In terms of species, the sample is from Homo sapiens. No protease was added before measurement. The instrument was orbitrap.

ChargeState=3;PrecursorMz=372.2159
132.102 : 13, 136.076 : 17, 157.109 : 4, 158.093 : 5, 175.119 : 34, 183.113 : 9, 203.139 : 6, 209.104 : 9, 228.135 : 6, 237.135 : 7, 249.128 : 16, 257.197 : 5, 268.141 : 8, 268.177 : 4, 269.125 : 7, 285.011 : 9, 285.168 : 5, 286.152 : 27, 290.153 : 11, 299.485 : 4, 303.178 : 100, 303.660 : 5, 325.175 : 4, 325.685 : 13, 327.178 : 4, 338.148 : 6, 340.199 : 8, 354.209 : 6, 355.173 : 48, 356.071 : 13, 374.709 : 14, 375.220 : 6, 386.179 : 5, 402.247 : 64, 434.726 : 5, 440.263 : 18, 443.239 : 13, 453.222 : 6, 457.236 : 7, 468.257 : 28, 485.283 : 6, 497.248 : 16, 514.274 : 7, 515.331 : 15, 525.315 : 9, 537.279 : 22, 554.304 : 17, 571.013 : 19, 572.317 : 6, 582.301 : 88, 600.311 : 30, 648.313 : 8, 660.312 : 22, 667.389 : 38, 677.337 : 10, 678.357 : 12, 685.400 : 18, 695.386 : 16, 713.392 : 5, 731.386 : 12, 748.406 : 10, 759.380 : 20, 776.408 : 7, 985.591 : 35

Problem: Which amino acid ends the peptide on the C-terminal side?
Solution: R, that is, arginine.

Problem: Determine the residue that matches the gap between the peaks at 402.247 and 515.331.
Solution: The residue matching the gap of 113.084 is leucine or isoleucine (L/I), residue mass 113.084.

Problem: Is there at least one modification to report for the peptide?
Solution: No modification to report.

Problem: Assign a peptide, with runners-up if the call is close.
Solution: ESRLNLVQR [99%]

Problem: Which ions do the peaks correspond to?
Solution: y1 at 175.119 | y2 at 303.178 | y3 at 402.247 | y4 at 515.331 | y8 at 985.591 | b5 at 600.311 | b6 at 713.392 | y1-H2O at 157.109 | y1-NH3 at 158.093 | y2-H2O at 285.168 | y2-NH3 at 286.152 | b3-H2O at 355.173 | b4-H2O at 468.257 | b5-H2O at 582.301 | b6-H2O at 695.386 | a5 at 572.317 | a6 at 685.400 | int(LN) at 228.135
Another precursor seems to contribute: KRNDYVHAL, 3+, precursor 372.54. Ions: y1 at 132.102 | y2 at 203.139 | y3 at 340.199 | b4 at 514.274 | b5 at 677.337 | b6 at 776.408